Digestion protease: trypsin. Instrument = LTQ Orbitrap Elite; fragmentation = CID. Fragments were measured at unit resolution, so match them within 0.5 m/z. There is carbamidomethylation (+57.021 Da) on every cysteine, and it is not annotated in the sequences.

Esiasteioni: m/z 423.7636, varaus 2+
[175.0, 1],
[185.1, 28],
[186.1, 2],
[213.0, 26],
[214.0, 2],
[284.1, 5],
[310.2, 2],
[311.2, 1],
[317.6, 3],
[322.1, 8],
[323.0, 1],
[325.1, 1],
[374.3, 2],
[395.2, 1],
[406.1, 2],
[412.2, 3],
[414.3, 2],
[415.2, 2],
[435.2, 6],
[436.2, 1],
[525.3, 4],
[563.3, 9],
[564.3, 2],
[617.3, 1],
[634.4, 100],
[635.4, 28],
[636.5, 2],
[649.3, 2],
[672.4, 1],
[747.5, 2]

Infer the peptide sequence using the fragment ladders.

The neutral mass calculated from the precursor m/z 423.7636 and charge 2+ is 845.513 Da.

The y ladder begins at 19.018 (water plus a proton) and is read from the C-terminus:
y2 322.1: +303.1 = a gap (could be F + R, or M(+15.99) + R, in either order)
y3 435.2: +113.1 = L/I
y4 563.3: +128.1 = K/Q
y5 634.4: +71.1 = A
y6 747.5: +113.1 = L/I
What is left from the last y ion to MH+: 99.0 = V

b ladder as read from the N-terminus, with a proton (1.007) as the base:
b2 213.0: +212.0 = a gap (could be D + P, or L/I + V, in either order)
b3 284.1: +71.1 = A
b4 412.2: +128.1 = K/Q
b5 525.3: +113.1 = L/I
Gap from the last b ion to MH+ - H2O: 303.2 = a gap (could be F + R, or M(+15.99) + R, in either order)

So far the sequence reads VLA(K/Q)L{303.1}, with masses in place of the unread parts. Leu and Ile weigh the same, so both are written L.

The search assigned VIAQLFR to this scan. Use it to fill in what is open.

Gap 303.1 -> FR (303.170)
Calculated mass 845.512 Da; observed 845.513 Da.

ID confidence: 0.99
Ions assigned: 185.1 (a2) | 213.0 (b2) | 284.1 (b3) | 317.6 (y5^2) | 322.1 (y2) | 412.2 (b4) | 435.2 (y3) | 436.2 (y3 13C) | 525.3 (b5) | 563.3 (y4) | 564.3 (y4 13C) | 634.4 (y5) | 635.4 (y5 13C) | 747.5 (y6)